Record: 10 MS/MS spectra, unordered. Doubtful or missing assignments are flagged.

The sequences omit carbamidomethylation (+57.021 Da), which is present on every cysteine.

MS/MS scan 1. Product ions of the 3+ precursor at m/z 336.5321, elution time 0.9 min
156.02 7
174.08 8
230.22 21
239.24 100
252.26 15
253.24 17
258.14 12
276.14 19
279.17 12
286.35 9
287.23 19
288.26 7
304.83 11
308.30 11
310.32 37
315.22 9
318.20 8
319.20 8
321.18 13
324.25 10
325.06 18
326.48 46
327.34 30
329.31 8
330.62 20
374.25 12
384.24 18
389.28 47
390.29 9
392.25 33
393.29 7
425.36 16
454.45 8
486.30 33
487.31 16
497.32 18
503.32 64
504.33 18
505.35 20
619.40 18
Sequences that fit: {"[+42.0106]-VHIINLEK": "75%", "something unlisted": "25%"}
Neutral mass: 1006.574 Da
Marked peaks:
* 276.14 = y_2
* 389.28 = y_3
* 503.32 = y_4
* 252.26 = y_4(2+)
* 279.17 = b_2
* 392.25 = b_3
* 505.35 = b_4
* 253.24 = b_4(2+)
* 619.40 = b_5
* 310.32 = b_5(2+)
* 258.14 = y_2-18
* 374.25 = b_3-18
* 330.62 = precursor-18(3+)
* 390.29 = y_3 isotope
* 393.29 = b_3 isotope
* 504.33 = y_4 isotope

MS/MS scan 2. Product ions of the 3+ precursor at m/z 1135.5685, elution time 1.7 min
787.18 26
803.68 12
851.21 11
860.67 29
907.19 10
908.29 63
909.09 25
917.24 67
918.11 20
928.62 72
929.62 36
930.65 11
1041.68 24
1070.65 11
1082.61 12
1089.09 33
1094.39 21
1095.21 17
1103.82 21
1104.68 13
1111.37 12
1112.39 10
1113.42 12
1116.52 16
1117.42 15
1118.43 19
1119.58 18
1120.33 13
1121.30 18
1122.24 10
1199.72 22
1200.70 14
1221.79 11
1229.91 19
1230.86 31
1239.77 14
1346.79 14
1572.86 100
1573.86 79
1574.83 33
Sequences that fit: {"[+42.0106]-HHQTYVNNANAALENLPEFASLPVEELITK": "25%", "something unlisted": "75%"}
Neutral mass: 3403.684 Da
Marked peaks:
* 928.62 = y_8
* 1041.68 = y_9
* 1199.72 = y_11
* 1346.79 = y_12
* 1572.86 = y_14
* 787.18 = y_14(2+)
* 803.68 = b_14(2+)
* 860.67 = b_15(2+)
* 917.24 = b_16(2+)
* 1103.82 = b_19(2+)
* 929.62 = y_8 isotope
* 1200.70 = y_11 isotope
* 1573.86 = y_14 isotope

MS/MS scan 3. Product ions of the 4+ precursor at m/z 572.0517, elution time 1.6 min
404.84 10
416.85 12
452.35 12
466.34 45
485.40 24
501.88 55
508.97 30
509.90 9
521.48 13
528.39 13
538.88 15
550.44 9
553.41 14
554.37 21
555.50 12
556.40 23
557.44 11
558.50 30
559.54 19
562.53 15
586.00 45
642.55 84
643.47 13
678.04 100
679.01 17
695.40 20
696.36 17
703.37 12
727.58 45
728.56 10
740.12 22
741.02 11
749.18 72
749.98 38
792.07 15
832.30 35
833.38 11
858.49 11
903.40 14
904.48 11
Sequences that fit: {"[+26.0157]-SELEAFEVALENVRPTVEVK": "35%", "something unlisted": "65%"}
Neutral mass: 2284.178 Da
Marked peaks:
* 586.00 = y_10(2+)
* 642.55 = y_11(2+)
* 678.04 = y_12(2+)
* 727.58 = y_13(2+)
* 792.07 = y_14(2+)
* 485.40 = b_4
* 556.40 = b_5
* 703.37 = b_6
* 832.30 = b_7
* 558.50 = b_10(2+) or y_5-17
* 557.44 = b_5 isotope
* 833.38 = b_7 isotope

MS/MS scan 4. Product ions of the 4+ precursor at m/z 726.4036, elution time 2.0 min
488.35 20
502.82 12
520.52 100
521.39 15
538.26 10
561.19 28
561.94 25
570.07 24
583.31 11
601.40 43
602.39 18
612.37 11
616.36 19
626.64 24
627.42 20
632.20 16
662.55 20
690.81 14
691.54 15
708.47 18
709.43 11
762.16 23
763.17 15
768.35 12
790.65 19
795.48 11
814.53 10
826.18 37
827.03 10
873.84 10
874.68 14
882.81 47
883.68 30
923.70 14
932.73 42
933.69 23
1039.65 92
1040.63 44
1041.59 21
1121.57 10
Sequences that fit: {"[+42.0106]-AQILQQAGTSVLAQANQVPQNVLSLLR": "30%", "something unlisted": "70%"}
Neutral mass: 2901.585 Da
Marked peaks:
* 488.35 = y_4
* 601.40 = y_5
* 814.53 = y_7
* 1039.65 = y_9
* 520.52 = y_9(2+)
* 570.07 = y_10(2+)
* 790.65 = y_14(2+)
* 826.18 = y_15(2+)
* 882.81 = y_16(2+)
* 795.48 = b_7
* 662.55 = b_13(2+)
* 762.16 = b_15(2+)
* 932.73 = b_18(2+)
* 1121.57 = b_11-18 or y_10-17
* 602.39 = y_5 isotope

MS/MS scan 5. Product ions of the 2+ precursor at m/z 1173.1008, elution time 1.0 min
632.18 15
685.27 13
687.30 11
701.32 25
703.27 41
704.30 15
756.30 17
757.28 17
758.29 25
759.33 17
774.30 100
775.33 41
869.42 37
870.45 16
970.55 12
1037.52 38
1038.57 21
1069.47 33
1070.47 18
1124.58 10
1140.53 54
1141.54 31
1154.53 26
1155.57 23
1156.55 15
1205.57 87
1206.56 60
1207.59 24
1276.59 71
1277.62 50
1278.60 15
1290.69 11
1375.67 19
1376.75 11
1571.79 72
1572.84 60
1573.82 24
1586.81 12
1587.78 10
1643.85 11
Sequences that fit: {"[+42.0106]-FGQQEAAPVVAPAPAPAPEVQTK": "35%", "something unlisted": "65%"}
Neutral mass: 2344.187 Da
Marked peaks:
* 701.32 = y_6
* 869.42 = y_8
* 1037.52 = y_10
* 1205.57 = y_12
* 1276.59 = y_13
* 1375.67 = y_14
* 1571.79 = y_16
* 632.18 = b_5
* 703.27 = b_6
* 774.30 = b_7
* 970.55 = b_9
* 1069.47 = b_10
* 1140.53 = b_11
* 685.27 = b_6-18
* 756.30 = b_7-18
* 757.28 = b_7-17
* 1290.69 = b_13-18
* 704.30 = b_6 isotope
* 775.33 = b_7 isotope
* 870.45 = y_8 isotope
* 1038.57 = y_10 isotope
* 1070.47 = b_10 isotope
* 1141.54 = b_11 isotope
* 1206.56 = y_12 isotope
* 1277.62 = y_13 isotope
* 1376.75 = y_14 isotope
* 1572.84 = y_16 isotope

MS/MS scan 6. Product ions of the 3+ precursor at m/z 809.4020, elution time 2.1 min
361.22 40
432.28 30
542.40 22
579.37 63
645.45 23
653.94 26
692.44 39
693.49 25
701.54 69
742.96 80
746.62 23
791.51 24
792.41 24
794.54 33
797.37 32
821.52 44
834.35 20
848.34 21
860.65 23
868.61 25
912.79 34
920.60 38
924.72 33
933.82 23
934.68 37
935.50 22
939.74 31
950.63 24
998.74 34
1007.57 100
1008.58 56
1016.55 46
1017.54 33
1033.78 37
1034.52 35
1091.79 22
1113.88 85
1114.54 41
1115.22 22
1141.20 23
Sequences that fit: {"[+42.0106]-LAEGEEYTVGQSISVELFADVK": "85%", "something unlisted": "15%"}
Monoisotopic mass: 2425.1901 Da
Cleavages seen: 12 of 21
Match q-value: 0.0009
Neutral mass: 2425.184 Da
Marked peaks:
* 361.22 = y_3
* 432.28 = y_4
* 579.37 = y_5
* 692.44 = y_6
* 821.52 = y_7
* 920.60 = y_8
* 1007.57 = y_9
* 746.62 = y_14(2+)
* 797.37 = y_15(2+)
* 542.40 = b_5
* 834.35 = b_7
* 1034.52 = b_9
* 653.94 = b_12(2+)
* 924.72 = b_17(2+)
* 1033.78 = b_19(2+)
* 701.54 = b_13-18(2+)
* 794.54 = b_15-18(2+)
* 1008.58 = y_9 isotope

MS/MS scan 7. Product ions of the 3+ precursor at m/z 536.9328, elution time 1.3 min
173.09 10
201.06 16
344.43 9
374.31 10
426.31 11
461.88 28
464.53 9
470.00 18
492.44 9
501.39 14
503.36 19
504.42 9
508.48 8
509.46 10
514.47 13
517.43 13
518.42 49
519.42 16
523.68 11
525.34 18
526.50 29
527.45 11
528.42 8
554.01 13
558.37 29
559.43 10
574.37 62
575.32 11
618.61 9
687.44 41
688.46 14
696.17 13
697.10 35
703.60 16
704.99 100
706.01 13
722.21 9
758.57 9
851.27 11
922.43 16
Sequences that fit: {"TVP[+15.9949]M[+15.9949]FNEALAELNK": "70%", "something unlisted": "30%"}
Neutral mass: 1607.777 Da
Marked peaks:
* 374.31 = y_3
* 503.36 = y_4
* 574.37 = y_5
* 687.44 = y_6
* 344.43 = y_6(2+)
* 758.57 = y_7
* 501.39 = y_9(2+)
* 704.99 = y_12(2+)
* 201.06 = b_2
* 851.27 = b_7
* 426.31 = b_7(2+)
* 922.43 = b_8
* 461.88 = b_8(2+)
* 518.42 = b_9(2+)
* 554.01 = b_10(2+)
* 618.61 = b_11(2+)
* 492.44 = y_9-18(2+)
* 509.46 = b_9-18(2+)
* 173.09 = a_2
* 575.32 = y_5 isotope
* 688.46 = y_6 isotope

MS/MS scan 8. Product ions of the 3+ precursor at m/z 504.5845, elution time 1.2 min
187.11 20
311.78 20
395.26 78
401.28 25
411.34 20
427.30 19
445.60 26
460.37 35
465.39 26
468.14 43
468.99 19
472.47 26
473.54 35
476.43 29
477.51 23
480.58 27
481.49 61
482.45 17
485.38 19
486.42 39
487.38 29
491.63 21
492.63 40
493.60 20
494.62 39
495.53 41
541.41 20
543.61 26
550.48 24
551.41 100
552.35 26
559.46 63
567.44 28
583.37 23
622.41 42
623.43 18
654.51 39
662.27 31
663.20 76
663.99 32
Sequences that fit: {"SVDVGTW[+31.9898]IAGVGYR": "85%", "something unlisted": "15%"}
Monoisotopic mass: 1510.7416 Da
Cleavages seen: 5 of 13
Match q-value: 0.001
Neutral mass: 1510.732 Da
Marked peaks:
* 395.26 = y_3
* 551.41 = y_5
* 622.41 = y_6
* 311.78 = y_6(2+)
* 187.11 = b_2
* 401.28 = b_4
* 481.49 = b_9(2+)
* 541.41 = b_6-18
* 472.47 = b_9-18(2+)
* 550.48 = b_11-18(2+)
* 559.46 = b_11(2+) or b_6
* 552.35 = y_5 isotope
* 623.43 = y_6 isotope

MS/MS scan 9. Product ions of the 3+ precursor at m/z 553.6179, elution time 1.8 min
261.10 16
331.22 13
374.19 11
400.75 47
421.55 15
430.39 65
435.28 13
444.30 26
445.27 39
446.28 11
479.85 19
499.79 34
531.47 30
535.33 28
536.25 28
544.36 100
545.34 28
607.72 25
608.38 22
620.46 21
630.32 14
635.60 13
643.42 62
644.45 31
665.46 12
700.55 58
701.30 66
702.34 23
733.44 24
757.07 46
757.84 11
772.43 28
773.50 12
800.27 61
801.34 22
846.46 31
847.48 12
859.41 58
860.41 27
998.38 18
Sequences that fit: {"[+42.0106]-ESIEEAVSEVVNALK": "40%", "something unlisted": "60%"}
Neutral mass: 1657.832 Da
Marked peaks:
* 331.22 = y_3
* 445.27 = y_4
* 544.36 = y_5
* 643.42 = y_6
* 772.43 = y_7
* 859.41 = y_8
* 430.39 = y_8(2+)
* 479.85 = y_9(2+)
* 630.32 = b_5
* 701.30 = b_6
* 800.27 = b_7
* 400.75 = b_7(2+)
* 444.30 = b_8(2+)
* 607.72 = b_11(2+)
* 700.55 = b_13(2+)
* 757.07 = b_14(2+)
* 435.28 = b_8-18(2+)
* 998.38 = b_9-18
* 499.79 = b_9-18(2+)
* 446.28 = y_4 isotope
* 545.34 = y_5 isotope
* 702.34 = b_6 isotope
* 773.50 = y_7 isotope
* 801.34 = b_7 isotope
* 860.41 = y_8 isotope

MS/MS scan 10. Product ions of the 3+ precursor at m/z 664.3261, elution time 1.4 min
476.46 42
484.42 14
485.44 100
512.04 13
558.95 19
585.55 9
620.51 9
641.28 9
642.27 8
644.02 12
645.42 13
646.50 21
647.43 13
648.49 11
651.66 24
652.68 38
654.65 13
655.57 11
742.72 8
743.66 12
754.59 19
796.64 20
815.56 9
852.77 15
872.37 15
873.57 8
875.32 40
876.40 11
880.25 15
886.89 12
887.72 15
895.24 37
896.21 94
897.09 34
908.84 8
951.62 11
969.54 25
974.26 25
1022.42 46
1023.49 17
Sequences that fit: {"[+26.0157]-ELLSQYDFPGDDTPIVR": "30%", "something unlisted": "70%"}
Neutral mass: 1989.956 Da
Marked peaks:
* 484.42 = y_4
* 872.37 = y_8
* 969.54 = y_9
* 485.44 = y_9(2+)
* 558.95 = y_10(2+)
* 875.32 = b_7
* 1022.42 = b_8
* 646.50 = b_11(2+)
* 908.84 = b_16(2+)
* 873.57 = y_8 isotope
* 876.40 = b_7 isotope
* 1023.49 = b_8 isotope

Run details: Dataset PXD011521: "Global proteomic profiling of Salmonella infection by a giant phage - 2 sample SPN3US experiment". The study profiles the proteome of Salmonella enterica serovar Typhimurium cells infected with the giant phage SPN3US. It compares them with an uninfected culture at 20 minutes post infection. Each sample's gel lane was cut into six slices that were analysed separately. The peptides come from proteins digested with trypsin. Analysis was carried out on LTQ Orbitrap Velos. Expect fragment mass errors of up to 0.5 m/z.